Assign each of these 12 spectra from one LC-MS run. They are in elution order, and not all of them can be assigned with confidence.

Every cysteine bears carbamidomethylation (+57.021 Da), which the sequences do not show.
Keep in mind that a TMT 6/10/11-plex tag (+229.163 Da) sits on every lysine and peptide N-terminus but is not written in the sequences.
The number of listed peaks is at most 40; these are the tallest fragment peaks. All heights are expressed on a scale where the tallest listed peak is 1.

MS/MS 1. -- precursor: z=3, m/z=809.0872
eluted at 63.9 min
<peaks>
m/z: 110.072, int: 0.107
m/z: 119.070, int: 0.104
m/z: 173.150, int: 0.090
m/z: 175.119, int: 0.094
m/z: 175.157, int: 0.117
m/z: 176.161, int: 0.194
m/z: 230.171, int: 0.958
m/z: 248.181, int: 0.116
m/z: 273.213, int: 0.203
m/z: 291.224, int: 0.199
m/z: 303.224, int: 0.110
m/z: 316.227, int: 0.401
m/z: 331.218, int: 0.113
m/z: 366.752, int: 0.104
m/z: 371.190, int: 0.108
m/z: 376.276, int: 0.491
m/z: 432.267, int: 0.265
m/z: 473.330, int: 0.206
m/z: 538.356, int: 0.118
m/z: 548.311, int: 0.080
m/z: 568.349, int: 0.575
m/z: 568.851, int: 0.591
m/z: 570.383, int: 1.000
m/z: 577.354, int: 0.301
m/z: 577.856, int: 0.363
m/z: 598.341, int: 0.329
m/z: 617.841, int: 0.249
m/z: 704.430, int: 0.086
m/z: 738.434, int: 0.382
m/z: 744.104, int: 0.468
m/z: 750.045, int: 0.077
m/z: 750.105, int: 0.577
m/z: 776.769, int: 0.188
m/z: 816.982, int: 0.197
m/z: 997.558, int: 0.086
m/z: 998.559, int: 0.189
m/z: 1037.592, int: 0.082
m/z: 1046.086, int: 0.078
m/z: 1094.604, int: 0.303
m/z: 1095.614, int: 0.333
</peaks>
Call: TTPS[Phospho]PKT[Phospho]PPGSGEPPK
Conf.: high, 85%
Not ruled out: TTPS[Phospho]PKTPPGS[Phospho]GEPPK - very low, 10%
Localization is not certain.
PTMs: phosphorylation on S4 and phosphorylation on T7
Share of listed intensity explained: 43%
Taxon: Mus musculus
Explained peaks (top candidate):
y3: 570.383
tag ion: 230.171
y1: 376.276
y5-H2O: 738.434
y9 13C: 1095.614
b4-H3PO4: 598.341
y9: 1094.604
b2: 432.267
y2: 473.330
b1: 331.218
a1: 303.224
y8: 997.558

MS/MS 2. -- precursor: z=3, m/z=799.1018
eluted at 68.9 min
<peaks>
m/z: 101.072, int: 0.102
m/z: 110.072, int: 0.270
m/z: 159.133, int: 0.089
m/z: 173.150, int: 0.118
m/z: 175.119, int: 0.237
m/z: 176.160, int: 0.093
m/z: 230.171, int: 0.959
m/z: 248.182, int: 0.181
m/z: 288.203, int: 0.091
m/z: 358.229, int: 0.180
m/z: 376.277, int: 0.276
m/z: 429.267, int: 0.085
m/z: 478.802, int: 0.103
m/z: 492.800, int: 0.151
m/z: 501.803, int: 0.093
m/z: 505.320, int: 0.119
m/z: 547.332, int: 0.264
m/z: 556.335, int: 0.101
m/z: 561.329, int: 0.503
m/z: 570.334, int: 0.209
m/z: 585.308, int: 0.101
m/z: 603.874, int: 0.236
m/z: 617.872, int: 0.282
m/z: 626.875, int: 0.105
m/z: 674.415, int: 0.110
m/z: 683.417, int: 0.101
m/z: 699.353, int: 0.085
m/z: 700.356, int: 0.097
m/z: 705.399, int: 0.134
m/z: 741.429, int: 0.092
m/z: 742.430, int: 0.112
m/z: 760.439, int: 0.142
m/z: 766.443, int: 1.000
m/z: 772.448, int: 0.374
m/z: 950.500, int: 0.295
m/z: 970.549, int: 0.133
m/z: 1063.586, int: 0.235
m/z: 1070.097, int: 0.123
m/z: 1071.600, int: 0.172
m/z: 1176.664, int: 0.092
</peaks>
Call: QAS[Phospho]KEHLLGSTAEEK
Conf.: very high, 99%
PTMs: phosphorylation on S3
Share of listed intensity explained: 60%
Taxon: Mus musculus
Explained peaks:
precursor-H3PO4+++: 766.443
tag ion: 230.171
b6-H3PO4++: 561.329
y7: 950.500
b7-H3PO4++: 617.872
y1: 376.277
imm(H): 110.072
y8: 1063.586
b1: 358.229
b5-H3PO4++: 492.800
y4: 705.399
y14-H3PO4++: 970.549
y2: 505.320
b8-H3PO4++: 674.415
imm(Q): 101.072
y9: 1176.664
b2: 429.267

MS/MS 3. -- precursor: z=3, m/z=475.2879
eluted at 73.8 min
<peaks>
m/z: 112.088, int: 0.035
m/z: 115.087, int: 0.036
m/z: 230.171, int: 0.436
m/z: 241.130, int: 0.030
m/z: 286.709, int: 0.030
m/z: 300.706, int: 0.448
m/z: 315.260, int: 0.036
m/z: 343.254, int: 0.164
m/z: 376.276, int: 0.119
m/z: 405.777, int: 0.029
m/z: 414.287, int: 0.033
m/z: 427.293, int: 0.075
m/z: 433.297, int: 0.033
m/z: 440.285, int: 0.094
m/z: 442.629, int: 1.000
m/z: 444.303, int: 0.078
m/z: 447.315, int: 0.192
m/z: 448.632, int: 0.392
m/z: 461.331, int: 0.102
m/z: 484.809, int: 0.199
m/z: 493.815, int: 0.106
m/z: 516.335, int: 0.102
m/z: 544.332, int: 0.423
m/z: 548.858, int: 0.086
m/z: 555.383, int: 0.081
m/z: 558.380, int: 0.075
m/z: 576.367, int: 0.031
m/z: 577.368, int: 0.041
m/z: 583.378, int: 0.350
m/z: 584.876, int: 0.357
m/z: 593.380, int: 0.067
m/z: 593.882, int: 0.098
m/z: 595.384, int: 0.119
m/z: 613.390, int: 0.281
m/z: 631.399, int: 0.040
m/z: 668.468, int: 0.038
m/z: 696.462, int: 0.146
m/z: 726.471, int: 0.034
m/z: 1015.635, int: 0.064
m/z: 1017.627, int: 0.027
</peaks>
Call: LTRIPS[Phospho]AK
Conf.: very high, 99%
PTMs: phosphorylation on S6
Share of listed intensity explained: 58%
Taxon: Mus musculus
Explained peaks:
precursor-H3PO4+++: 442.629
b3++: 300.706
tag ion: 230.171
b3-NH3: 583.378
y4-H3PO4: 613.390
y2: 447.315
b1: 343.254
b4-NH3: 696.462
y1: 376.276
y3-H3PO4: 516.335
b6-H3PO4++: 440.285
b2: 444.303
a1: 315.260
imm(R-NH3): 112.088
y5-H3PO4: 726.471
b5++: 405.777

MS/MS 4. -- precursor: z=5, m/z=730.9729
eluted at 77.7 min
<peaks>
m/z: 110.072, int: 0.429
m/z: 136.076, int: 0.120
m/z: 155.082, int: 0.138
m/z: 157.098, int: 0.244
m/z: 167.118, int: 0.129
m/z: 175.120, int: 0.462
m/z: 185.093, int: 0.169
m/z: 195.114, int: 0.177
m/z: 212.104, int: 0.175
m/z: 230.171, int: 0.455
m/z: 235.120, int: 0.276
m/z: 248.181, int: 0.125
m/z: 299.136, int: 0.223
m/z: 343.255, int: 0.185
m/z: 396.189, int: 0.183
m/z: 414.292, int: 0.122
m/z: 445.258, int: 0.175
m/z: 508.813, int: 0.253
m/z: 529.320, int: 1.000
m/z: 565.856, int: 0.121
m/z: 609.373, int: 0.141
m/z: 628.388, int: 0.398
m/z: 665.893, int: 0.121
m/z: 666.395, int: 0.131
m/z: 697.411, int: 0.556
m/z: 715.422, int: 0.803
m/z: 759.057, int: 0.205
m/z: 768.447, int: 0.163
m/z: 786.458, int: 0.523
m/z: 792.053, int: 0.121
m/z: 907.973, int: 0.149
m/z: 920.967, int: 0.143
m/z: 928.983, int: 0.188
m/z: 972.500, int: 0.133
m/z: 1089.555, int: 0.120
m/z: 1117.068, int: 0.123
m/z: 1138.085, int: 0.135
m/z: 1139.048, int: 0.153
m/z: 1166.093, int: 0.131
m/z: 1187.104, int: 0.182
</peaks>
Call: LADVSAPSGGPPPPHSPYSGPPSRGS[Phospho]PVRQSFR
Conf.: low, 55%
Not ruled out: LADVSAPSGGPPPPHSPYSGPPS[Phospho]RGSPVRQSFR - very low, 10%; LADVSAPSGGPPPPHSPYS[Phospho]GPPSRGSPVRQSFR - very low, 10%; LADVSAPSGGPPPPHS[Phospho]PYSGPPSRGSPVRQSFR - very low, 5%
Localization is not certain.
Taxon: Mus musculus
Explained peaks (top candidate):
b3: 529.320
b5: 715.422
b5-H2O: 697.411
b6: 786.458
y1: 175.120
tag ion: 230.171
imm(H): 110.072
b4: 628.388
int PH: 235.120
int PS-CO: 157.098
int PSGG: 299.136
y17-H3PO4++: 928.983
b1: 343.255
int PSGGP: 396.189
int PP: 195.114
int GGP: 212.104
y7++: 445.258
int PS: 185.093
b6-H2O: 768.447
int GP: 155.082
y21-H3PO4++: 1138.085
y18-H3PO4++: 972.500
int PP-CO: 167.118
b2: 414.292
imm(Y): 136.076
y20-H3PO4++: 1089.555

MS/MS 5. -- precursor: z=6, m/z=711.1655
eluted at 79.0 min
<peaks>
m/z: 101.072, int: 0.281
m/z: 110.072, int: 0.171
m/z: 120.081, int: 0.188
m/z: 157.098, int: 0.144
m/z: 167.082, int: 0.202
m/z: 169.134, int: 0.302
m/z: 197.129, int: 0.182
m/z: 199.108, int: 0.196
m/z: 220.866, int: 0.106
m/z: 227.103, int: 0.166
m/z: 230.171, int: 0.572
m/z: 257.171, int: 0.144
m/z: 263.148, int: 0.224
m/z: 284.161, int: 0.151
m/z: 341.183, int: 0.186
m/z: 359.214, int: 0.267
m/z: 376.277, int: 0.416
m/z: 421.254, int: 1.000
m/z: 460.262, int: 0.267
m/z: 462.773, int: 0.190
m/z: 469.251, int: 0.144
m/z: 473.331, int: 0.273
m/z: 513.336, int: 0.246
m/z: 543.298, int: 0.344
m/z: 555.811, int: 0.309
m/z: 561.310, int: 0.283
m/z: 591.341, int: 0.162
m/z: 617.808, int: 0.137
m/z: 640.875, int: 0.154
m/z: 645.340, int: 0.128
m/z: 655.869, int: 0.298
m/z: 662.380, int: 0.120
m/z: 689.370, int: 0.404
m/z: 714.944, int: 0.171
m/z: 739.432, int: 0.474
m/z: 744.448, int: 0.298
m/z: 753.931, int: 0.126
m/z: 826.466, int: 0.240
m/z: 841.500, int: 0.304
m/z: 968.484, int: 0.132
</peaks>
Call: ETTQPETCDGHGCETVS[Phospho]PSNSATPVSLGVQSPEHK
Conf.: very low, 30%
Not ruled out: ETTQPETCDGHGCETVSPSNSAT[Phospho]PVSLGVQSPEHK - very low, 20%; ETTQPET[Phospho]CDGHGCETVSPSNSATPVSLGVQSPEHK - very low, 15%; ETTQPETCDGHGCETVSPSNS[Phospho]ATPVSLGVQSPEHK - very low, 10%
Localization is not certain.
Explained peaks (top candidate):
tag ion: 230.171
y4: 739.432
y1: 376.277
b4: 689.370
b3-H2O: 543.298
y8++: 555.811
int PV-CO: 169.134
y10++: 655.869
b3: 561.310
imm(Q): 101.072
b1: 359.214
b2: 460.262
y2: 513.336
y5: 826.466
int TP: 199.108
int PV: 197.129
imm(H): 110.072
int PE: 227.103
int PVS: 284.161
int GV: 157.098
y2++: 257.171
y6-NH3++: 469.251
y12++: 753.931

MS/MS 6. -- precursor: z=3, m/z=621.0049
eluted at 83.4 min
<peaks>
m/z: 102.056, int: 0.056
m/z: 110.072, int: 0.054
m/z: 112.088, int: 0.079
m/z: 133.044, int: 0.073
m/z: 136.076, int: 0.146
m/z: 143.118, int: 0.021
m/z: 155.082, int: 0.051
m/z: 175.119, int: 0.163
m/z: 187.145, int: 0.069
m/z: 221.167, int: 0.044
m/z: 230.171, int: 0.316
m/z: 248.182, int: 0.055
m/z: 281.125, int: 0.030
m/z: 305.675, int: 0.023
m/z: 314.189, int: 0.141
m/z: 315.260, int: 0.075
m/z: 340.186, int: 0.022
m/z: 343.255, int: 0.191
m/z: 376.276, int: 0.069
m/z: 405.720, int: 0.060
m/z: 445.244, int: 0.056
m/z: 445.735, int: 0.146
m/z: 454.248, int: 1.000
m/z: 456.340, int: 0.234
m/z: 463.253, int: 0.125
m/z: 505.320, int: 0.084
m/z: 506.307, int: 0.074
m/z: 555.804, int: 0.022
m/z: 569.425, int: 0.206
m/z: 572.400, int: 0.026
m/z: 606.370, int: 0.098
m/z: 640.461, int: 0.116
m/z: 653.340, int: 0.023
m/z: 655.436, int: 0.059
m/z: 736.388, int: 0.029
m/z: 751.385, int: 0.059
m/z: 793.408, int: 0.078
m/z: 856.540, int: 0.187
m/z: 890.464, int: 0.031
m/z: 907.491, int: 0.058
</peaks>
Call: LLLATDPGGS[Phospho]PAQRR
Conf.: very high, 99%
PTMs: phosphorylation on S10
Share of listed intensity explained: 65%
Taxon: Mus musculus
Explained peaks:
y9-H3PO4++: 454.248
tag ion: 230.171
b2: 456.340
b3: 569.425
b1: 343.255
b6: 856.540
y1: 175.119
y5++: 314.189
b4: 640.461
imm(R-NH3): 112.088
a1: 315.260
y8-H3PO4++: 405.720
y9-H3PO4: 907.491
int PG: 155.082
y5-NH3++: 305.675

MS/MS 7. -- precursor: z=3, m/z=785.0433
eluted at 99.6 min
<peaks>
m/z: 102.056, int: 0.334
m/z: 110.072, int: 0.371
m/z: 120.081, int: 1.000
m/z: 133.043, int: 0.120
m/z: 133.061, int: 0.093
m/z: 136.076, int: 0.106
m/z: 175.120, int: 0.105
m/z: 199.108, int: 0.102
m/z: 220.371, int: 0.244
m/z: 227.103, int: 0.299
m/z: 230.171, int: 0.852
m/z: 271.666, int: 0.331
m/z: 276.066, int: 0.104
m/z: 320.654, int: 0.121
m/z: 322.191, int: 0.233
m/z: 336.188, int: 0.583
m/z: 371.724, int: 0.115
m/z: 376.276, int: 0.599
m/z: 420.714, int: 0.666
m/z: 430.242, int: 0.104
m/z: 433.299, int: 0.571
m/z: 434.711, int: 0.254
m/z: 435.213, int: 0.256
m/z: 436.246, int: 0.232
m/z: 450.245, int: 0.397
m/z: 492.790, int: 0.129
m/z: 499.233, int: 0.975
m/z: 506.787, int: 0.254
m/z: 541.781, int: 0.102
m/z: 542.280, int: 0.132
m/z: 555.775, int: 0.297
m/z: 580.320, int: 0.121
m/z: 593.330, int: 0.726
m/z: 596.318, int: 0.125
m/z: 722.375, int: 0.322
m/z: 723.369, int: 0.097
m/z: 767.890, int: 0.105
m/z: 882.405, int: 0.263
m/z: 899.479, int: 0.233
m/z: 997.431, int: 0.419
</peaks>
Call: RSS[Phospho]EVEIFVDCECGK
Conf.: moderate, 70%
Not ruled out: RS[Phospho]SEVEIFVDCECGK - very low, 25%
Localization is not certain.
Taxon: Mus musculus
Explained peaks (top candidate):
imm(F): 120.081
b6++: 499.233
tag ion: 230.171
y3: 593.330
y1: 376.276
b4-H3PO4++: 336.188
y2: 433.299
y6: 997.431
b6-H3PO4++: 450.245
imm(E): 102.056
b3-H3PO4++: 271.666
y4: 722.375
b7++: 555.775
y5: 882.405
b5++ 13C: 435.213
b5++: 434.711
b7-H3PO4++: 506.787
b6-H3PO4: 899.479
b8-H3PO4++: 580.320
b3++: 320.654
imm(C(cam)): 133.043
int DC: 276.066

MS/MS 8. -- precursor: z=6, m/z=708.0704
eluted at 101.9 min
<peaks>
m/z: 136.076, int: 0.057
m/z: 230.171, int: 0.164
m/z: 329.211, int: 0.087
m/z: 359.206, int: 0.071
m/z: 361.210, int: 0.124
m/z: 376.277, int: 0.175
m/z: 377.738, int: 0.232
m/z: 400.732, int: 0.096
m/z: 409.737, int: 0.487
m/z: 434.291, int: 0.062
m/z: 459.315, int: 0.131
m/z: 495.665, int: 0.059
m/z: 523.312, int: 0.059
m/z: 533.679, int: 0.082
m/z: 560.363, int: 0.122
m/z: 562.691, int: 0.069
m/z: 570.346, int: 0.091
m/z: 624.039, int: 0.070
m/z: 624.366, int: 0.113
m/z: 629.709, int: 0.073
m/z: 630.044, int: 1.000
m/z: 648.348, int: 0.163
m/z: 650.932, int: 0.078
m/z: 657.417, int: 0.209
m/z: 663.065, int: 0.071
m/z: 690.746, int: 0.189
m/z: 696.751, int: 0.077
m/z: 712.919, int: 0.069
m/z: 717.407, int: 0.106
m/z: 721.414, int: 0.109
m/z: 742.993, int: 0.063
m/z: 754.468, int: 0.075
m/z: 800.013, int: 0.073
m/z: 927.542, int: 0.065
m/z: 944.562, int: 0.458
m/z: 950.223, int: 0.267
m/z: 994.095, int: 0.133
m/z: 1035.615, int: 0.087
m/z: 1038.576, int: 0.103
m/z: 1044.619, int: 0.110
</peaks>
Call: VKKQELANSSDVTLPDRPLS[Phospho]PPLTAPPTM[Oxidation]K
Conf.: moderate, 70%
Not ruled out: VKKQELANSSDVTLPDRPLSPPLT[Phospho]APPTM[Oxidation]K - very low, 10%; VKKQELANSSDVT[Phospho]LPDRPLSPPLTAPPTM[Oxidation]K - very low, 5%
Localization is not certain.
Taxon: Mus musculus
Explained peaks (top candidate):
b11+++: 630.044
y5++: 409.737
b11++: 944.562
y5-CH4SO++: 377.738
y4-CH4SO: 657.417
y1: 376.277
tag ion: 230.171
b12++: 994.095
y2-CH4SO: 459.315
y4++: 361.210
y3-CH4SO: 560.363
y3: 624.366
b13++: 1044.619
y4: 721.414
y5-H2O++: 400.732
b13-H2O++: 1035.615
y4-CH4SO++: 329.211
b8+++: 533.679
b5++: 650.932
b13+++: 696.751
y5-CH4SO: 754.468
b8++: 800.013
b12+++: 663.065
b9+++: 562.691
b7++: 742.993
b5+++: 434.291
y2: 523.312
b7+++: 495.665

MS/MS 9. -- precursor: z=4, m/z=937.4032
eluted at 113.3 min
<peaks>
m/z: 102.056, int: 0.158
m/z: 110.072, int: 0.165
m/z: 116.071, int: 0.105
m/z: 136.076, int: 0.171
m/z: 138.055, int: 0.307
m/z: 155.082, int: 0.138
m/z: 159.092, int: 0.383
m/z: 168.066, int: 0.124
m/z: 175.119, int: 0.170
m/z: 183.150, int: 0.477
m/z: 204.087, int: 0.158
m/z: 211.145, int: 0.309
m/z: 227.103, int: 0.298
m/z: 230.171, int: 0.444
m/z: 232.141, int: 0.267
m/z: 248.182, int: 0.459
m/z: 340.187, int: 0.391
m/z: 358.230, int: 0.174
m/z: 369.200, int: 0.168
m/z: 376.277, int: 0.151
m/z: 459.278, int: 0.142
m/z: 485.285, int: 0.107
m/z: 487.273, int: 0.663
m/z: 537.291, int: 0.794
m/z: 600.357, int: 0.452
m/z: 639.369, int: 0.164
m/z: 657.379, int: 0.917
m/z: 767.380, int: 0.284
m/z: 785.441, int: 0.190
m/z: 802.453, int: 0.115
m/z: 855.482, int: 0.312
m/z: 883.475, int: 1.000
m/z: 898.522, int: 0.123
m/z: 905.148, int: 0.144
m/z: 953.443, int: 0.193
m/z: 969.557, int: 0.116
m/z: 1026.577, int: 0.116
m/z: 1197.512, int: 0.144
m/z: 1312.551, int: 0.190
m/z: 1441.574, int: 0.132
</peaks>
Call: GAELGPEPLELS[Phospho]DSGDDAGWEDEDADTEPAHGR
Conf.: low, 50%
Not ruled out: GAELGPEPLELSDS[Phospho]GDDAGWEDEDADTEPAHGR - low, 40%
Localization is not certain.
Taxon: Mus musculus
Explained peaks (top candidate):
b7: 883.475
b5: 657.379
y5: 537.291
b3: 487.273
int PL-CO: 183.150
b4: 600.357
tag ion: 230.171
int EPL: 340.187
imm(W): 159.092
a7: 855.482
int PL: 211.145
int PE: 227.103
y7: 767.380
y2: 232.141
y9: 953.443
y12: 1312.551
b2: 358.230
y1: 175.119
y3: 369.200
imm(H): 110.072
b5-H2O: 639.369
imm(E): 102.056
y11: 1197.512
a3: 459.278
int GP: 155.082
y13: 1441.574

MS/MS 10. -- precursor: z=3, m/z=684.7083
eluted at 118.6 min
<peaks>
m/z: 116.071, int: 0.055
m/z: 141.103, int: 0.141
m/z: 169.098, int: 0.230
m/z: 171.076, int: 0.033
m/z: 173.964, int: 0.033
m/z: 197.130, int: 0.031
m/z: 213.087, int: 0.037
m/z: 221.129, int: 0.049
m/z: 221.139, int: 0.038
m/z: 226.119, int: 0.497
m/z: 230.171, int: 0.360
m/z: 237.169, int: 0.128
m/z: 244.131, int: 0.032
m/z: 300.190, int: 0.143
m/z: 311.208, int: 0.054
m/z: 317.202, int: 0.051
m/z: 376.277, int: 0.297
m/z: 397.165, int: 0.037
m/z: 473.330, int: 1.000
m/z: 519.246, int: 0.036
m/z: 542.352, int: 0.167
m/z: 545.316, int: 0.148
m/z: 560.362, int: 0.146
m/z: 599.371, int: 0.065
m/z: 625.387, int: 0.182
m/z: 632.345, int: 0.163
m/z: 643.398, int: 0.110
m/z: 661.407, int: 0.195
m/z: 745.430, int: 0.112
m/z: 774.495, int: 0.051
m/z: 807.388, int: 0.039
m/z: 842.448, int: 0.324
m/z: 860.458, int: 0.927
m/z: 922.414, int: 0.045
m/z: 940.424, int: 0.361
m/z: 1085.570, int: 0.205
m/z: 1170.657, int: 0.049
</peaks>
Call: SLDS[Phospho]LDPAGLLTSPK
Conf.: moderate, 75%
Not ruled out: SLDSLDPAGLLT[Phospho]SPK - very low, 10%; SLDSLDPAGLLTS[Phospho]PK - very low, 10%
Localization is not certain.
Taxon: Mus musculus
Explained peaks (top candidate):
y2: 473.330
int PAG: 226.119
b6: 940.424
tag ion: 230.171
b6-H3PO4: 842.448
y1: 376.277
int PA: 169.098
y4: 661.407
y3-H2O: 542.352
b3: 545.316
y3: 560.362
int PA-CO: 141.103
y2++: 237.169
y4-H2O: 643.398
b1: 317.202
y5: 774.495
b6-H2O: 922.414
b5-H2O: 807.388
int DP: 213.087

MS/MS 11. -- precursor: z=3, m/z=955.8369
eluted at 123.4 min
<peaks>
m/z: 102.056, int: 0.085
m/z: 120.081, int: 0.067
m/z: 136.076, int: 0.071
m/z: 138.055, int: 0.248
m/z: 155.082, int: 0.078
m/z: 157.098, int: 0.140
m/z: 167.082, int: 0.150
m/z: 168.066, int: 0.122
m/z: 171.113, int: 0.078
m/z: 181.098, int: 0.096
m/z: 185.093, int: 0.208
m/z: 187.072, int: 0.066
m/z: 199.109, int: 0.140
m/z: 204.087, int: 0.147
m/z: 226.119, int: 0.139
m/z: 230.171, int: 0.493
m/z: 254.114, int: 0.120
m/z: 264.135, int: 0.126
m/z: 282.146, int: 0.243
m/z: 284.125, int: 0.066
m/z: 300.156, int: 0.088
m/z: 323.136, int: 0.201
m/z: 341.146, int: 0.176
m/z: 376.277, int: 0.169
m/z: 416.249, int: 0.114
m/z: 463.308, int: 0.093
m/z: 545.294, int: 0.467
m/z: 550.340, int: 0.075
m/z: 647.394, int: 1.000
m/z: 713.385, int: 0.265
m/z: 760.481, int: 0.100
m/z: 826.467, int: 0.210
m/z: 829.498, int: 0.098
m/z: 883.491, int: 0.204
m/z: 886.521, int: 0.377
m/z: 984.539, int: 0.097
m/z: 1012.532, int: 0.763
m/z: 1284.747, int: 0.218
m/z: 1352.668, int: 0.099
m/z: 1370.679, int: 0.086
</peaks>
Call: WEPALGEPSSSIPTTVGS[Phospho]LPSSK
Conf.: very high, 99%
PTMs: phosphorylation on S18
Share of listed intensity explained: 81%
Taxon: Mus musculus
Explained peaks:
y4: 647.394
b7: 1012.532
tag ion: 230.171
b2: 545.294
y7-H3PO4: 886.521
b4: 713.385
int LGE-H2O: 282.146
y11-H3PO4: 1284.747
b5: 826.467
int PS: 185.093
b6: 883.491
y1: 376.277
int PS-H2O: 167.082
int PT: 199.109
int VG: 157.098
b1: 416.249
y5: 760.481
b11-H2O: 1352.668
y6-H3PO4: 829.498
a7: 984.539
int PT-H2O: 181.098
y2: 463.308
int LGE: 300.156
b11: 1370.679
imm(E): 102.056
int LG: 171.113
y3: 550.340
int GEP: 284.125
int GE: 187.072

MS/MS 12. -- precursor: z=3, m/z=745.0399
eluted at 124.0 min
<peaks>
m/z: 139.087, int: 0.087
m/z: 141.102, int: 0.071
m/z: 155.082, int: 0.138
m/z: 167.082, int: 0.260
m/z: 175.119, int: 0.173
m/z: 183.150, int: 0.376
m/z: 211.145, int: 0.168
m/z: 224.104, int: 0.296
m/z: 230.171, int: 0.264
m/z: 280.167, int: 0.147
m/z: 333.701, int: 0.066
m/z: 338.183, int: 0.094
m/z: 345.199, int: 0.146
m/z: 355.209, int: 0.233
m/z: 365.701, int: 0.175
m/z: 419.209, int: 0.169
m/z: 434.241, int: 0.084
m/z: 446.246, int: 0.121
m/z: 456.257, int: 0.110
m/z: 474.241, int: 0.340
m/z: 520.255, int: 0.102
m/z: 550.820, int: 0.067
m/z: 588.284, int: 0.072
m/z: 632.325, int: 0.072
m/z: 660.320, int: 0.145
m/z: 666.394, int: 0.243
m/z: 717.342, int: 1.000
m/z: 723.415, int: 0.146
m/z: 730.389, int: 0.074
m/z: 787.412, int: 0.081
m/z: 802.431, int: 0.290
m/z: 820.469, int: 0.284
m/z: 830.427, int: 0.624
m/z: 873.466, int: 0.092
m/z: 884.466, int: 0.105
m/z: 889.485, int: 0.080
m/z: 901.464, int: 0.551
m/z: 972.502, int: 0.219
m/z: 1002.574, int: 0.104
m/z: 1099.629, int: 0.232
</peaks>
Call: DEWGLAAPIS[Phospho]PGPLTPM[Oxidation]R
Conf.: very high, 99%
PTMs: phosphorylation on S10 and oxidation on M17
Share of listed intensity explained: 80%
Taxon: Mus musculus
Explained peaks:
b4: 717.342
b5: 830.427
b6: 901.464
int PI-CO: 183.150
b2: 474.241
a5: 802.431
y8-CH4SO: 820.469
tag ion: 230.171
y6-CH4SO: 666.394
y3-CH4SO: 355.209
b7: 972.502
y6++: 365.701
y1: 175.119
y3: 419.209
int PI: 211.145
b1: 345.199
y7-CH4SO: 723.415
b3: 660.320
int PG: 155.082
a2: 446.246
y4-CH4SO: 456.257
y8: 884.466
y4: 520.255
a6: 873.466
y7: 787.412
y6: 730.389
a3: 632.325
y6-CH4SO++: 333.701

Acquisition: Organism(s): Mus musculus. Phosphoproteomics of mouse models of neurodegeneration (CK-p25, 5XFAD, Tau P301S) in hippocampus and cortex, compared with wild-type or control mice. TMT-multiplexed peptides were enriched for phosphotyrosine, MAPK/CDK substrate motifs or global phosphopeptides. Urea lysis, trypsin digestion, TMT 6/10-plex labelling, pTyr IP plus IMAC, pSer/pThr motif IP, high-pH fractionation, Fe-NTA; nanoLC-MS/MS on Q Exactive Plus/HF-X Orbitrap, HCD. Sample details: method: TMT labelled, phosphopeptide enrichment, LC-MS/MS. The protease here was trypsin. The fragmentation method was HCD.